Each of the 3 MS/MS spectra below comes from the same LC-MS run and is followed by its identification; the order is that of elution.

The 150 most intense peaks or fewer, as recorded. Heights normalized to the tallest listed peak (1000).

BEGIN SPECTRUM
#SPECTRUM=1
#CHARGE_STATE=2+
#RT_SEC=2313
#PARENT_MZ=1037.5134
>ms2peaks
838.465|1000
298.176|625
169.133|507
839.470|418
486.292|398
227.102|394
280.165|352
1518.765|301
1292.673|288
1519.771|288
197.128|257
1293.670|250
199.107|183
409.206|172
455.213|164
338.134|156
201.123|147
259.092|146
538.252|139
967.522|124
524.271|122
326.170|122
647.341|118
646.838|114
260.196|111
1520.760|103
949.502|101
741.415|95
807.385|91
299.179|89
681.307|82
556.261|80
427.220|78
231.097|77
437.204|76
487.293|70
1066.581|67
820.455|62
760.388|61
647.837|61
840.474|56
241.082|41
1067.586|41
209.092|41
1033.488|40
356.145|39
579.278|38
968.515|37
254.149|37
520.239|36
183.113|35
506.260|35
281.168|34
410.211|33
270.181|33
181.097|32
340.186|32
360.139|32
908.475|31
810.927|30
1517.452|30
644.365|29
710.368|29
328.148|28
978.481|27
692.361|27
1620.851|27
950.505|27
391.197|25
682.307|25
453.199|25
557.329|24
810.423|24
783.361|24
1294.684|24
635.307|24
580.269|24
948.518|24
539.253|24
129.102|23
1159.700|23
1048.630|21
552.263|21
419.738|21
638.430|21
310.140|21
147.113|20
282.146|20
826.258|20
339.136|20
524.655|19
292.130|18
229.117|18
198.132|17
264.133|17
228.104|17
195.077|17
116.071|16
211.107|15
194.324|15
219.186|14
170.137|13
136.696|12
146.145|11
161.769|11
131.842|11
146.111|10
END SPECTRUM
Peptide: EEPVTPEPEVEPPSAPELK
Confidence: near certain
Runners-up: -
PTMs: none; Calculated mass: 2073.0154 Da; Matched intensity: 87%; Protein match: Thioredoxin domain-containing protein 5 (TXNDC5, Q8NBS9); Protein's organism: Homo sapiens; Residues the ladder does not order: P6-E7, P8-E9, P16-E17
Peak annotations:
- y1, 147.113
- y2, 260.196
- y4, 486.292
- y5, 557.329
- y6, 644.365
- y7, 741.415
- y8, 838.465
- y9, 967.522
- y10, 1066.581
- y12, 1292.673
- y12^2+, 646.838
- y14, 1518.765
- y15^2+, 810.423
- y17^2+, 908.475
- b2, 259.092
- b3, 356.145
- b4, 455.213
- b5, 556.261
- y1-18, 129.102
- y8-18, 820.455
- y9-18, 949.502
- b2-18, 241.082
- b3-18, 338.134
- b4-18, 437.204
- b5-18, 538.252
- b6-18, 635.307
- a2, 231.097
- a3, 328.148
- a4, 427.220
- internal PV-28, 169.133
- internal TP-18, 181.097
- internal VT-18, 183.113
- internal PV, 197.128
- internal TP, 199.107
- internal VT, 201.123
- internal EP-18, 209.092
- internal EV-18, 211.107
- internal EP, 227.102
- internal EV, 229.117
- internal PPS-18, 264.133
- internal PVT-18, 280.165
- internal PPS, 282.146
- internal PVT, 298.176
- internal EPV, 326.170
- internal PEL, 340.186
- internal PEPE, 453.199
- internal PVTPE, 524.271
- internal PEPEV, 552.263
- internal PPSAPE, 579.278
- internal PEPEVE, 681.307
- internal PV-28 13C, 170.137
- internal PV 13C, 198.132
- internal EP 13C, 228.104
- internal PVT-18 13C, 281.168
- internal PVT 13C, 299.179
- b3-18 13C, 339.136
- y4 13C, 487.293
- b5-18 13C, 539.253
- y12^2+ 13C, 647.341
- y12^2+ 13C2, 647.837
- internal PEPEVE 13C, 682.307
- y15^2+ 13C, 810.927
- y8 13C, 839.470
- y8 13C2, 840.474
- y9-18 13C, 950.505
- y10 13C, 1067.586
- y12 13C, 1293.670
- y12 13C2, 1294.684
- y14 13C, 1519.771

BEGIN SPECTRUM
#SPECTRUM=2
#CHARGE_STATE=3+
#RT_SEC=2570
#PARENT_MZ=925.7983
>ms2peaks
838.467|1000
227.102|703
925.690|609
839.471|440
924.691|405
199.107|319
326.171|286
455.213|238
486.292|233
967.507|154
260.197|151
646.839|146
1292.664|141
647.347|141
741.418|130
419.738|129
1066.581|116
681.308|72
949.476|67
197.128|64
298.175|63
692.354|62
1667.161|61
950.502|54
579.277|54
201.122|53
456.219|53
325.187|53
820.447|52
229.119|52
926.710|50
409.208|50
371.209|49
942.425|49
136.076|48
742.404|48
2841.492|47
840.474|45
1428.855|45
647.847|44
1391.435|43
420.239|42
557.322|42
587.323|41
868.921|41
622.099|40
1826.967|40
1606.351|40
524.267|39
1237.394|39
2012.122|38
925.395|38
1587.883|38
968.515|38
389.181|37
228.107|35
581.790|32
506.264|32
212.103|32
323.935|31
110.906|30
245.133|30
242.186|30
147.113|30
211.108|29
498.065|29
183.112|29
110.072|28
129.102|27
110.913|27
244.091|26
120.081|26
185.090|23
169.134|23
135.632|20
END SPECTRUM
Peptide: MLQTLNEEPVTPEPEVEPPSAPELK isolated at M+1
Confidence: very likely
Runners-up: -
PTMs: none; Calculated mass: 2773.3732 Da; Matched intensity: 68%; Protein match: Thioredoxin domain-containing protein 5 (TXNDC5, Q8NBS9); Protein's organism: Homo sapiens; Residues the ladder does not order: M1-L2, Q3-L5, N6-E13, P14-E15, P19-S20, P22-E23
Peak annotations:
- y1, 147.113
- y2, 260.197
- y4, 486.292
- y5, 557.322
- y7, 741.418
- y7^2+, 371.209
- y8, 838.467
- y8^2+, 419.738
- y9, 967.507
- y10, 1066.581
- y12, 1292.664
- y12^2+, 646.839
- b2, 245.133
- b5, 587.323
- y1-18, 129.102
- y2-18, 242.186
- y8-18, 820.447
- b8-17, 942.425
- internal PV-28, 169.134
- internal VT-18, 183.112
- internal PS, 185.090
- internal PV, 197.128
- internal TP, 199.107
- internal VT, 201.122
- internal EV-18, 211.108
- internal EP, 227.102
- internal EV, 229.119
- internal NE, 244.091
- internal PVT, 298.175
- internal EPV, 326.171
- internal EEPV, 455.213
- internal PVTPE, 524.267
- internal PPSAPE, 579.277
- internal PEPEVE, 681.308
- internal EP 13C, 228.107
- y8^2+ 13C, 420.239
- internal EEPV 13C, 456.219
- y8 13C, 839.471
- y8 13C2, 840.474
- y9 13C, 968.515

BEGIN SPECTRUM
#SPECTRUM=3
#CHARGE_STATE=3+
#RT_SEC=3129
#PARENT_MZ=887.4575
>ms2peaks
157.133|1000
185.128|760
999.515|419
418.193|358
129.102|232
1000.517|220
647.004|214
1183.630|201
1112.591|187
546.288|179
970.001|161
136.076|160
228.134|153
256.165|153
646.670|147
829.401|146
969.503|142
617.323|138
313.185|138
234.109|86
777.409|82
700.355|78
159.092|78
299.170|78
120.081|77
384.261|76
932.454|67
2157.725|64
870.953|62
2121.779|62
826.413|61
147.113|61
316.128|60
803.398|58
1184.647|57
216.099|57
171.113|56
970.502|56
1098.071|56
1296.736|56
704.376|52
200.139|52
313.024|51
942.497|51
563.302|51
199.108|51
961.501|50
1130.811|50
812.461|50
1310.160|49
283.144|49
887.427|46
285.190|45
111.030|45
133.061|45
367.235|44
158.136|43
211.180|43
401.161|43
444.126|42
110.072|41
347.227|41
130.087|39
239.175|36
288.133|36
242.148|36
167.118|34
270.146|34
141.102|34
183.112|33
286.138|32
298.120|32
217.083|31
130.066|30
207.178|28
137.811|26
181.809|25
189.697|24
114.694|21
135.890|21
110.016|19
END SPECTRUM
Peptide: [Acetyl]-HC[Carbamidomethyl]KALAPTWEQLALGLEHSETVK
Confidence: near certain
Runners-up: -
PTMs: acetylation on the N-terminus and carbamidomethylation on C2; Calculated mass: 2659.3428 Da; Matched intensity: 38%; Protein match: Thioredoxin domain-containing protein 5 (TXNDC5, Q8NBS9); Protein's organism: Homo sapiens; Residues the ladder does not order: H1-A6, P7-W9, E10-Q11, S19-E20, T21-V22
Peak annotations:
- y1, 147.113
- y3, 347.227
- y5, 563.302
- y6, 700.355
- y7, 829.401
- y8, 942.497
- y9, 999.515
- y10, 1112.591
- y11, 1183.630
- y12, 1296.736
- y14^2+, 777.409
- y17^2+, 969.503
- y1-18, 129.102
- y1-17, 130.087
- y5-17, 546.288
- y13-17^2+, 704.376
- b7-17, 803.398
- internal ALG, 242.148
- internal ALA, 256.165
- internal APT, 270.146
- internal QLA, 313.185
- internal KALA, 384.261
- immonium H, 110.072
- immonium W, 159.092
- y17^2+ 13C, 970.001
- y17^2+ 13C2, 970.502
- y9 13C, 1000.517

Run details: Organism(s): Homo sapiens. Fragmentation used: HCD.